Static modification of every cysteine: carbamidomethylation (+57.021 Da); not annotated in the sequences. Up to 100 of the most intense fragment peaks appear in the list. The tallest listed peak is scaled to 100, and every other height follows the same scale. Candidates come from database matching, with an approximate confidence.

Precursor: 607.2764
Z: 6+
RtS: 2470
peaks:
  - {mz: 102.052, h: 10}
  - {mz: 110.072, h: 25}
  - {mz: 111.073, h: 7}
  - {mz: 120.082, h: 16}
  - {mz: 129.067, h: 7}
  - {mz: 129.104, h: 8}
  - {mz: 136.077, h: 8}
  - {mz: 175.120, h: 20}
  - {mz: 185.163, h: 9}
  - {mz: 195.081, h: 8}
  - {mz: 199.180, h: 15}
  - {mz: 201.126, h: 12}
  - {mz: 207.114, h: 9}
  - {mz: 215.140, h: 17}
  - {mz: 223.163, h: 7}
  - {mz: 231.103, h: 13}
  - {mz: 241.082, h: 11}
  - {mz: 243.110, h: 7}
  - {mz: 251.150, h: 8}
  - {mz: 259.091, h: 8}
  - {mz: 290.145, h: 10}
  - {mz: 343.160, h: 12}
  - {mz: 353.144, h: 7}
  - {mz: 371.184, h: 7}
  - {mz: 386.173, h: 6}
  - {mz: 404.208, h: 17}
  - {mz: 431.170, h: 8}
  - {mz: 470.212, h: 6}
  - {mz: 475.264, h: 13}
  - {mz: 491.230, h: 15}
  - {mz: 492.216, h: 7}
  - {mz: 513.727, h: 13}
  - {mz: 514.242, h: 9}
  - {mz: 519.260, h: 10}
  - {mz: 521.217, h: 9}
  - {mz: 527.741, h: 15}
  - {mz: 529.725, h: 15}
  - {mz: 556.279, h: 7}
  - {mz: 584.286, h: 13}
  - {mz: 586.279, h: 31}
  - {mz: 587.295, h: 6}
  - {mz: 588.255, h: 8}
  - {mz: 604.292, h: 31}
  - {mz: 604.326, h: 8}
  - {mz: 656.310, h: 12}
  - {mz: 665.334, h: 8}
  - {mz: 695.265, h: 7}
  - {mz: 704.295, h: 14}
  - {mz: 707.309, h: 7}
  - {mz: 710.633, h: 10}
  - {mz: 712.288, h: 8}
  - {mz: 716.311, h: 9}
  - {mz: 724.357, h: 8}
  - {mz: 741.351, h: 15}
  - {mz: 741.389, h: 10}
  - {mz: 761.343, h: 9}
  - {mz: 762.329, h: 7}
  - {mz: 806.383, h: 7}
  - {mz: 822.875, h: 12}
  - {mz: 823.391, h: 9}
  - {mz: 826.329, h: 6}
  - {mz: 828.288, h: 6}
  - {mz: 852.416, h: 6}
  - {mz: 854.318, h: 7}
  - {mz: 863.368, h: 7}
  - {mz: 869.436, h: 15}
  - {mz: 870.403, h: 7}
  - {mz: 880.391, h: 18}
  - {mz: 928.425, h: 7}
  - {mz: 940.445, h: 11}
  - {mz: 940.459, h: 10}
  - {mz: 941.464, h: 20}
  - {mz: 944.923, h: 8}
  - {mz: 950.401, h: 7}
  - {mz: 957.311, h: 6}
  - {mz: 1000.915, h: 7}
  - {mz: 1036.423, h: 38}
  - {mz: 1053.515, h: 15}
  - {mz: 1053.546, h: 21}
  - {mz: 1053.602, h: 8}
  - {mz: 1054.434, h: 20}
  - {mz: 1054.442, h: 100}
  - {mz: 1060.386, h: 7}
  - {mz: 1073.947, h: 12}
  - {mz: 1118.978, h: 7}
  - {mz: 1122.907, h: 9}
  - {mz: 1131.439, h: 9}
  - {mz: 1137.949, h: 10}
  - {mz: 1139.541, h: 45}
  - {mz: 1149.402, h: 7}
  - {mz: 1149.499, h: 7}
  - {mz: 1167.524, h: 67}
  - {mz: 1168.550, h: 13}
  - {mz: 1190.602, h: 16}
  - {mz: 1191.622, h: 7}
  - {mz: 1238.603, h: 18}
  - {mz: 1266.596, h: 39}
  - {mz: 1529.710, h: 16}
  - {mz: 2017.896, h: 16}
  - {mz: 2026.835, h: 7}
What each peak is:
* 1054.44 = b10
* 1167.52 = b11
* 1266.60 = b12
* 1036.42 = b10-H2O
* 604.29 = precursor-H2O^6
* 110.07 = imm(H)
* 1053.55 = y9
* 175.12 = y1
* 880.39 = y15++
* 1238.60 = a12
* 2017.90 = y17
* 1190.60 = y10
* 1529.71 = y13
* 491.23 = y4
* 741.35 = y6
* 869.44 = y7
* 584.29 = b16+++
* 822.88 = y14++
* 1073.95 = y18++
* 343.16 = int(GGLD)
* 241.08 = int(EE-H2O)
* 940.45 = b17++
* 290.15 = y2
* 940.46 = y8
* 716.31 = y18+++
* 431.17 = b3
* 251.15 = int(HL)
* 712.29 = b6
* 259.09 = int(EE)
* 944.92 = y16++
* 695.27 = b6-NH3
* 1149.50 = b11-H2O
* 1000.92 = y17-NH3++
* 371.18 = y6++
* 386.17 = y3-H2O
* 826.33 = b8
* 587.30 = y10-NH3++
* 470.21 = b9++
Ranking:
1. (fo)-HQHGSHGGLDIVIIEEEDDSDHHLAQHLSNDR [more likely than not]
2. HQHGS(fo)HGGLDIVIIEEEDDSDHHLAQHLSNDR [less likely]

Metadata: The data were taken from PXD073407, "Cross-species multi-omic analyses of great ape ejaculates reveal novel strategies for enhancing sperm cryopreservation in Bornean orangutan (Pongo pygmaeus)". The study covers Pan troglodytes and Pongo pygmaeus. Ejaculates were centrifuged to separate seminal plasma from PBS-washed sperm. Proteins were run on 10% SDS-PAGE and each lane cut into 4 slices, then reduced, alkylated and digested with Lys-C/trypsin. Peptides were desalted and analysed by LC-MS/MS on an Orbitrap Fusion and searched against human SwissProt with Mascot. Recorded for this sample: material: seminal plasma. The peptides come from proteins digested with trypsin. Measurements were performed with Orbitrap Fusion as the instrument.